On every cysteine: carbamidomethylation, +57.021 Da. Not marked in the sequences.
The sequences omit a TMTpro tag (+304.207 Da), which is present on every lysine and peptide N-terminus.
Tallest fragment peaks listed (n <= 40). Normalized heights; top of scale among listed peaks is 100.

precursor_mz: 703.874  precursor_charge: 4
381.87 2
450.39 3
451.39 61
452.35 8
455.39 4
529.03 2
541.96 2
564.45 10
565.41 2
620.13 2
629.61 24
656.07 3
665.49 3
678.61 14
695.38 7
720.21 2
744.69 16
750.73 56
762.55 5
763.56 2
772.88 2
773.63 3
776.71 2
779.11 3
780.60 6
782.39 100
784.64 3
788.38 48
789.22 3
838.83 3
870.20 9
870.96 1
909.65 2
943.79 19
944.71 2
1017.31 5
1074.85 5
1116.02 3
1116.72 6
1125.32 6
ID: EGLNQHVLDQEGNFFDTLK [high, 99%]
Mods: only the fixed ones
Theoretical neutral mass: 2811.4689 Da
Matched intensity: 32%
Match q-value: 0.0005
Taxon: Streptomyces venezuelae
Observed mass: 2811.467 Da
Order not shown by the fragments: E1-D9, G12-N13
Fragment assignments:
| m/z | ion |
|---|---|
| 451.39 | y1 |
| 564.45 | y2 |
| 665.49 | y3 |
| 780.60 | y4 |
| 656.07 | b9++ |
| 720.21 | b10++ |
| 784.64 | b11++ |
| 870.20 | b13++ |
| 943.79 | b14++ |
| 1017.31 | b15++ |
| 1125.32 | b17++ |
| 762.55 | y4-H2O |
| 909.65 | y5-H2O |
| 452.35 | y1 isotope |
| 565.41 | y2 isotope |
| 763.56 | y4-H2O isotope |

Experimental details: The material is from Streptomyces venezuelae. The sample: strain: NRRL B-65442; material: mycelium from agar colonies; time: 5 days; mixed channels: wild type and mtrA deletion, each on MYM agar and R2YE agar; genome: NZ_CP018074.1. The proteins had been digested by trypsin. Acquisition details: instrument Orbitrap Eclipse, fragmentation CID. The fragment scans are low resolution (about ±0.5 m/z).